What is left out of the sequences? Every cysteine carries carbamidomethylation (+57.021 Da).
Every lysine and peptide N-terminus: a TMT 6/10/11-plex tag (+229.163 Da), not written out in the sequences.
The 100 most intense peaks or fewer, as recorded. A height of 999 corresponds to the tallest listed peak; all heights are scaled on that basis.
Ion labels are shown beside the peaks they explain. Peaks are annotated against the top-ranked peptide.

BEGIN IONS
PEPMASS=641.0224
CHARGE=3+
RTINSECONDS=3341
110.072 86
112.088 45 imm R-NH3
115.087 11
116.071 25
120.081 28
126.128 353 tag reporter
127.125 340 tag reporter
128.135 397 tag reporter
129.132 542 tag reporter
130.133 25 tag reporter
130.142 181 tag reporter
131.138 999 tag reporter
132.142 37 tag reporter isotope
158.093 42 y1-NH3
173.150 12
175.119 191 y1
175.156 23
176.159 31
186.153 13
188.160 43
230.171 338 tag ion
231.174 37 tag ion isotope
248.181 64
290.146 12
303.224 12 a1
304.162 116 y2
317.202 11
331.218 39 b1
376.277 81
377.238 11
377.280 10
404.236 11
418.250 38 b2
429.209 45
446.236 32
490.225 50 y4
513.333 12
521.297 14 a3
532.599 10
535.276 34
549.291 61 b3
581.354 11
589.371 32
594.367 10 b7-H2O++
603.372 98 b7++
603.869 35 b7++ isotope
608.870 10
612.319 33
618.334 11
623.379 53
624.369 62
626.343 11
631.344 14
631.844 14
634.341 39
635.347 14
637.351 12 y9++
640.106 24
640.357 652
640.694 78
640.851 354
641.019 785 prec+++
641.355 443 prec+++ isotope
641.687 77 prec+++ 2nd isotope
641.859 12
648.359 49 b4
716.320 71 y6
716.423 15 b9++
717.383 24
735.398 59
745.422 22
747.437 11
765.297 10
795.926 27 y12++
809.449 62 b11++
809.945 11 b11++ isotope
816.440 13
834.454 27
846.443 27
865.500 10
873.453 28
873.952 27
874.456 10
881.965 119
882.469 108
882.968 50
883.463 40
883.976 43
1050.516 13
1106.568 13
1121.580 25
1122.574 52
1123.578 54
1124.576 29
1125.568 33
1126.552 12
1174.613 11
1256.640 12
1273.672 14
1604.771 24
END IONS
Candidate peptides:
* TSMVVTKPEGEER, 99%
Modified residues: only the fixed ones
Monoisotopic mass: 1920.0392 Da
Precursor error: +3.2 ppm
Bonds covered: 8 of 12
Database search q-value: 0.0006
Taxon: Felis catus
Measured neutral mass: 1920.045 Da
Cleavage: one end was not made by the enzyme
Stretches of unproven order: V5-K7, P8-E9, G10-E11

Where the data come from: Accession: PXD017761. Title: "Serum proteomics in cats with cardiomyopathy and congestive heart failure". Source organism: Felis catus. Recorded for this sample: material: serum. Protein digestion was performed with trypsin. Instrument: Q Exactive.